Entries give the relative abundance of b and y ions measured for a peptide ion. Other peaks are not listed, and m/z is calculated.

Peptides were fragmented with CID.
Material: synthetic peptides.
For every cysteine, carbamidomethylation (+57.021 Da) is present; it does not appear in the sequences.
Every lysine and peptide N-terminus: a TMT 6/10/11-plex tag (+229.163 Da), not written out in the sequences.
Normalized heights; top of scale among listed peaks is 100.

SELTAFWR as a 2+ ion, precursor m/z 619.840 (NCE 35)
175.119 4 y_1+
317.202 11 b_1+
361.198 6 y_2+
446.245 33 b_2+
508.267 6 y_3+
559.329 18 b_3+
579.304 9 y_4+
660.377 23 b_4+
680.352 14 y_5+
731.414 66 b_5+
793.436 39 y_6+
878.482 100 b_6+
922.478 16 y_7+
1064.561 20 b_7+

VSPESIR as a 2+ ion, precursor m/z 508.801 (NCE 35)
175.119 32 y_1+
288.203 5 y_2+
301.169 22 y_5++
329.239 32 b_1+
375.235 78 y_3+
416.271 31 b_2+
513.323 2 b_3+
601.330 23 y_5+
642.366 100 b_4+
688.362 64 y_6+
729.398 64 b_5+
842.482 34 b_6+

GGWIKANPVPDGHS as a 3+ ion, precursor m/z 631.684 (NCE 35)
300.130 3 y_3+
500.821 4 b_5++
512.210 16 y_5+
530.292 2 b_3+
536.339 3 b_6++
593.361 30 b_7++
611.278 1 y_6+
641.887 11 b_8++
643.377 2 b_4+
682.380 1 y_11++
691.421 100 b_9++
708.331 3 y_7+
797.461 39 b_11++
825.972 19 b_12++

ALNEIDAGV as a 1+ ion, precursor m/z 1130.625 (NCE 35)
414.291 4 b_2+
528.334 6 b_3+
657.377 30 b_4+
770.461 25 b_5+
885.488 100 b_6+
956.525 48 b_7+
1013.547 24 b_8+

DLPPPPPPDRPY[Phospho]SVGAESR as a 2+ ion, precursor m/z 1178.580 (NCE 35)
345.197 12 b_1+
458.281 20 b_2+
519.252 4 y_5+
555.334 8 b_3+
601.272 5 y_10++
618.321 4 y_6+
652.387 3 b_4+
705.353 1 y_7+
707.312 2 y_12++
749.440 4 b_5+
755.838 4 y_13++
804.364 22 y_14++
826.408 1 b_12++
846.492 3 b_6+
852.891 45 y_15++
869.924 1 b_13++
901.417 82 y_16++
919.458 3 b_14++
943.545 6 b_7+
947.969 4 b_15++
948.382 11 y_8+
949.943 68 y_17++
983.487 3 b_16++
1006.485 100 y_18++
1040.598 2 b_8+
1045.435 10 y_9+
1048.009 4 b_17++
1091.525 5 b_18++
1155.625 38 b_9+
1201.536 34 y_10+
1311.726 7 b_10+
1316.563 2 y_11+
1413.616 4 y_12+
1510.669 6 y_13+
1607.721 9 y_14+
1704.774 13 y_15+
1801.827 16 y_16+
1837.909 2 b_14+
1898.880 20 y_17+

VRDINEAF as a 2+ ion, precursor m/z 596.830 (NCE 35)
237.123 3 y_2+
329.239 1 b_1+
357.229 7 b_4++
366.166 5 y_3+
414.250 14 b_5++
432.714 3 y_7++
478.772 90 b_6++
485.340 4 b_2+
514.290 100 b_7++
600.367 4 b_3+
713.451 4 b_4+
827.494 6 b_5+
956.536 10 b_6+
1027.573 8 b_7+

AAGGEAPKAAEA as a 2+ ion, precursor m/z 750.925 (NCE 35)
301.207 10 b_1+
372.244 8 b_2+
408.245 2 y_6++
429.266 5 b_3+
486.287 3 b_4+
508.285 2 y_8++
536.795 1 y_9++
565.306 3 y_10++
570.843 16 b_8++
600.825 3 y_11++
606.361 28 b_9++
615.330 25 b_5+
641.880 40 b_10++
686.367 31 b_6+
706.401 100 b_11++
718.430 50 y_5+
783.420 2 b_7+
815.482 26 y_6+
886.520 19 y_7+
1015.562 2 y_8+
1072.584 5 y_9+
1129.605 12 y_10+
1140.678 1 b_8+
1200.642 12 y_11+

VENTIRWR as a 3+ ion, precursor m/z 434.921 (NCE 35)
175.119 20 y_1+
259.153 2 y_3++
315.695 14 y_4++
329.239 25 b_1+
361.198 33 y_2+
366.219 8 y_5++
423.241 100 y_6++
458.281 77 b_2+
471.782 42 b_6++
487.762 19 y_7++
517.299 8 y_3+
564.822 50 b_7++
572.324 44 b_3+
630.383 5 y_4+
673.372 34 b_4+
786.456 5 b_5+

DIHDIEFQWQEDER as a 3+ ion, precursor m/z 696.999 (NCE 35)
298.174 8 b_3++
304.162 25 y_2+
345.197 13 b_1+
355.687 53 b_4++
412.229 25 b_5++
419.188 6 y_3+
431.688 4 y_6++
458.281 10 b_2+
476.750 100 b_6++
495.717 3 y_7++
548.231 16 y_4+
550.285 27 b_7++
569.252 9 y_8++
595.340 10 b_3+
614.314 62 b_8++
633.773 4 y_9++
676.290 90 y_5+
707.354 21 b_9++
710.367 13 b_4+
771.383 13 b_10++
816.358 3 y_12++
823.451 12 b_5+
835.904 16 b_11++
862.369 65 y_6+
872.900 13 y_13++
893.418 58 b_12++
952.494 16 b_6+
957.939 14 b_13++
990.428 21 y_7+
1099.562 8 b_7+
1137.496 21 y_8+
1227.621 5 b_8+
1266.539 12 y_9+
1379.623 1 y_10+

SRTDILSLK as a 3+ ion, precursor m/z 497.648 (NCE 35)
237.155 2 b_2++
287.679 2 b_3++
345.193 100 b_4++
376.276 13 y_1+
401.784 7 y_5++
458.277 12 b_6++
489.360 8 y_2+
501.793 2 b_7++
558.335 5 b_8++
576.392 18 y_3+
689.378 10 b_4+
802.462 24 b_5+

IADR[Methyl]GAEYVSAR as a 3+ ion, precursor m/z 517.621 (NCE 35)
175.119 3 y_1+
246.156 1 y_2+
333.188 3 y_3+
343.254 3 b_1+
350.221 5 b_4++
378.732 2 b_5++
414.291 5 b_2+
432.257 4 y_4+
478.772 12 b_7++
511.773 100 y_9++
529.318 13 b_3+
560.303 9 b_8++
595.320 11 y_5+
604.805 3 y_11++
609.838 6 b_9++
653.354 10 b_10++
688.872 16 b_11++
699.435 6 b_4+
724.362 4 y_6+
795.400 2 y_7+
852.421 4 y_8+

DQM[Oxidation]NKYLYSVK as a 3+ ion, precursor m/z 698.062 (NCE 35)
345.197 49 b_1+
376.276 46 y_1+
473.256 17 b_2+
475.344 28 y_2+
501.297 1 y_6++
546.300 23 b_5++
562.376 80 y_3+
620.291 3 b_3+
627.831 57 b_6++
679.926 29 y_7++
684.373 88 b_7++
725.440 100 y_4+
734.334 77 b_4+
736.948 16 y_8++
765.905 46 b_8++
809.421 29 b_9++
810.465 16 y_9++
838.524 45 y_5+
858.955 19 b_10++
874.495 51 y_10++
1001.587 23 y_6+
1091.592 3 b_5+